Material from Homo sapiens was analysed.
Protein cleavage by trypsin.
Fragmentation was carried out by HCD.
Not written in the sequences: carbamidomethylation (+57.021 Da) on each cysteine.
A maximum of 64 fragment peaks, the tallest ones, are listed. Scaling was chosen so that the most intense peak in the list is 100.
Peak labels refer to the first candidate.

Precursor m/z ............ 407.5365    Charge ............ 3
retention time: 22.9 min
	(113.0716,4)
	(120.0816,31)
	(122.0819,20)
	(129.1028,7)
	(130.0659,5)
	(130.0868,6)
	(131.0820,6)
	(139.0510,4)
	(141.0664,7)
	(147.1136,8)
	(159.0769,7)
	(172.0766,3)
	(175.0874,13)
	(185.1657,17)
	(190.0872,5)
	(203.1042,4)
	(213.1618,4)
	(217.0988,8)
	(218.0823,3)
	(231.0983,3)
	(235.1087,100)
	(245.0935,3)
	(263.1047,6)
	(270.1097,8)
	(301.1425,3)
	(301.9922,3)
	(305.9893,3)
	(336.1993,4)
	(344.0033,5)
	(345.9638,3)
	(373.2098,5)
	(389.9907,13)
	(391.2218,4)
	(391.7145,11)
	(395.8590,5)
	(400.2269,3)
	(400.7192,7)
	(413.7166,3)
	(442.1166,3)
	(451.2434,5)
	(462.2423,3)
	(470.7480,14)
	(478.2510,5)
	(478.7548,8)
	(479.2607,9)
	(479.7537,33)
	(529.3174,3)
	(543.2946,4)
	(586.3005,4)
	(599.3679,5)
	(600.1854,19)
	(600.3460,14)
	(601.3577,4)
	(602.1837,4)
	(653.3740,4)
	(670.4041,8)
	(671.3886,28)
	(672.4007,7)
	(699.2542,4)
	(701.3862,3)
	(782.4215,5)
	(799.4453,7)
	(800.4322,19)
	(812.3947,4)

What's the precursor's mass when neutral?
Neutral mass = 3 × (m/z − 1.00728) = 1219.588 Da.

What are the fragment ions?
y1 +K (147.1136), y3 +PQ(deam) (373.2098), y4 +R (529.3174), y5 +A (600.3460), y6 +A (671.3886), y6^2 (336.1993), y7 +E (800.4322), y7^2 (400.7192), y8^2 +T (451.2434), y9^2 +G (479.7537), b2 +DF (263.1047), y1-H2O (129.1028), y1-NH3 (130.0868), y7-H2O (782.4215), y7-H2O^2 (391.7145), y9-H2O^2 (470.7480), b2-H2O (245.0935), a2 (235.1087), int(GT-CO) (131.0820), int(GT-H2O) (141.0664), int(GT) (159.0769), int(TE-CO) (203.1042), int(TE) (231.0983), Imm-F (120.0816)

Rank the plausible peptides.
DFGTEAARPQ(deam)K (99%)

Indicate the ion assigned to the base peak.
That's a2 at m/z 235.1087, in other words the first 2 residues (DF), charge 1+, minus CO.

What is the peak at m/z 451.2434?
The identity of the m/z 451.2434 peak is y8^2: the last 8 residues (TEAARPQK), charge 2+.